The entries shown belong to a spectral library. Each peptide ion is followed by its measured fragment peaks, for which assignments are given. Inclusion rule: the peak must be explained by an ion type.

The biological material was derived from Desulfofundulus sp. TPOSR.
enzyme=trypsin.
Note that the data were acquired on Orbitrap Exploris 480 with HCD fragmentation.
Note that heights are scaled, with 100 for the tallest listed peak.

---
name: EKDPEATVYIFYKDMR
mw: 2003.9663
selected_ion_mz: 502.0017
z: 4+
MZ: [1135.564, 972.505, 859.417, 712.345, 703.859, 668.349, 652.299, 617.824, 599.269, 581.266, 568.286, 549.282, 486.755, 452.214, 430.212, 421.191, 364.188, 355.163, 306.161, 291.134, 240.137, 227.103, 175.120, 136.076, 120.082, 102.055]
ab: [20, 31, 90, 41, 11, 16, 16, 21, 10, 24, 55, 21, 28, 23, 29, 21, 11, 31, 100, 12, 10, 9, 15, 55, 20, 82]
label: ["y8", "y7", "y6", "y5", "y11^2+", "y10^2+", "b6-18", "y9^2+", "b5", "b5-18", "y8^2+", "y4", "y7^2+", "b4-18", "y6^2+", "y3", "int(TVY)", "b3-18", "y2", "b5-18^2+", "b2-18", "b4-17^2+", "y1", "immonium Y", "immonium F", "a1"]
Chance of being right: 0.99

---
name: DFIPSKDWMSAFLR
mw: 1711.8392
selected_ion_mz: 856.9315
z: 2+
MZ: [1337.675, 1240.632, 1153.579, 1025.496, 910.459, 726.386, 725.886, 724.391, 669.340, 593.345, 577.296, 313.187, 263.104, 235.110, 175.120, 159.093, 120.082]
ab: [84, 8, 6, 19, 23, 10, 10, 7, 100, 7, 11, 8, 47, 15, 7, 9, 4]
label: ["y11", "y10", "y9", "y8", "y7", "y12^2+ isotope", "y12^2+", "y6", "y11^2+", "y5", "y9^2+", "int(PSK)", "b2", "a2", "y1", "immonium W", "immonium F"]
Chance of being right: 0.99